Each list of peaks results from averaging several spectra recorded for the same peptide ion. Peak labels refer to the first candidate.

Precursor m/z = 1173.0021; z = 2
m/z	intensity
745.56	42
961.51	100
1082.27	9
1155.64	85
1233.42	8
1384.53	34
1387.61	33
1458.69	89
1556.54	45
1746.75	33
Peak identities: 745.56 = y7, 1384.53 = y12, 1556.54 = y14 +GD, 961.51 = b8, 1458.69 = y14-H3PO4, 1387.61 = b12-H3PO4, 1746.75 = b15-H3PO4
Leading candidate: [Dimethyl]-IGIWQYGDIES[Phospho]DDEDTGPAR
Probability correct: 0.85
Modified residues: dimethylation on the N-terminus and phosphorylation on S11
Calculated monoisotopic mass: 2343.9897 Da
Matched intensity: 79%
Bond coverage: 3 of 19

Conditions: The analysed material came from Arabidopsis thaliana. The fragments were produced by CID. The fragment scans are low resolution (about ±0.5 m/z).